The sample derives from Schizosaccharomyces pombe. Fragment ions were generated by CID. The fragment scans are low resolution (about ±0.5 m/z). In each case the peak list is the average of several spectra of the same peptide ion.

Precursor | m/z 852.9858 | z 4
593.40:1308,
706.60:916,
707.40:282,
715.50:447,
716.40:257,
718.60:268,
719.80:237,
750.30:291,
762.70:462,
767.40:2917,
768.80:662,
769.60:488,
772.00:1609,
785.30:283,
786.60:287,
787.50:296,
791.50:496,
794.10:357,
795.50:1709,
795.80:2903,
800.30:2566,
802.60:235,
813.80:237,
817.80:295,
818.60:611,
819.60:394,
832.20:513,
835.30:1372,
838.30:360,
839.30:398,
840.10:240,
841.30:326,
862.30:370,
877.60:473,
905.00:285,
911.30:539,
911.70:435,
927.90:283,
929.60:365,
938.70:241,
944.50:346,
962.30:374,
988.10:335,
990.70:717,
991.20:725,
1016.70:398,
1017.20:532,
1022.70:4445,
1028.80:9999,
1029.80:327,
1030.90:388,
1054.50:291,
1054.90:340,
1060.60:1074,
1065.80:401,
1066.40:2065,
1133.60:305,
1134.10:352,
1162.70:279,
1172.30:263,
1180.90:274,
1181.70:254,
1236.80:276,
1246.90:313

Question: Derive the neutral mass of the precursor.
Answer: 3407.914 Da, calculated as (m/z − 1.00728) × 4.

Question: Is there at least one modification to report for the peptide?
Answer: Nope.

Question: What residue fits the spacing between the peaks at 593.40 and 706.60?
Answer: The interval measures 113.20 and matches leucine or isoleucine (L/I), residue mass 113.08.

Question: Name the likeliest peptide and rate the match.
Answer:
1. LVLPGVTVHNLGTQGTVSVTSSVIETILPHALR | 99%

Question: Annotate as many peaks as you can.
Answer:
593.40: y5
706.60: y6
707.40: y6 isotope
1028.80: y30+++
1060.60: y31-H2O+++ or y31-NH3+++
1066.40: y31+++ or b22-NH3++
1162.70: y10

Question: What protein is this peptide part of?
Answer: Nucleoporin nup186 (nup186, P78847), residues 1327 to 1359.